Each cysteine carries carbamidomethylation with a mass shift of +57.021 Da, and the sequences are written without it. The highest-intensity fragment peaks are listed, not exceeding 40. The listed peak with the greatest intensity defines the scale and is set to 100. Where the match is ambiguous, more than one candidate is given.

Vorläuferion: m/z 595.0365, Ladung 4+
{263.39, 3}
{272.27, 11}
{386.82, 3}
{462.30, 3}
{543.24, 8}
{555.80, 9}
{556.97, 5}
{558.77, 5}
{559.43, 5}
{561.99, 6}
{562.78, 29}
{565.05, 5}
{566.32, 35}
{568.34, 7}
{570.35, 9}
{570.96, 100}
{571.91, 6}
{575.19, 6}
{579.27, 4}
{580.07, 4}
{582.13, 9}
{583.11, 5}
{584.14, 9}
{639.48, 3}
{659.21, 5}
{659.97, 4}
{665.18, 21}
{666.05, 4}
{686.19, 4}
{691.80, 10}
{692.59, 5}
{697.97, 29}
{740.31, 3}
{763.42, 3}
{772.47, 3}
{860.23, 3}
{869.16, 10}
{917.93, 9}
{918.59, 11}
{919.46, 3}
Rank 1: TGKPQGVGVRNS(ph)GGTENDPNGKK (0.50); alternatively T(ph)GKPQGVGVRNSGGTENDPNGKK (0.40)
Localization is not certain.
Peaks accounted for under the best match: 272.27: y5^2, 386.82: y7^2, 543.24: y5, 558.77: y11^2, 570.96: parent-98^4, 582.13: b12-98^2, 639.48: b14-98^2, 697.97: y20^3, 772.47: y7, 869.16: b18-98^2, 917.93: b18^2 or b19-98^2

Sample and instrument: Taxon: Arabidopsis thaliana. Experimental condition: material: guard cell protoplasts; extract: phosphopeptides (HAMMOC enrichment). Digested with trypsin. Analysis was carried out on LTQ Orbitrap. The fragment scans are low resolution (about ±0.5 m/z).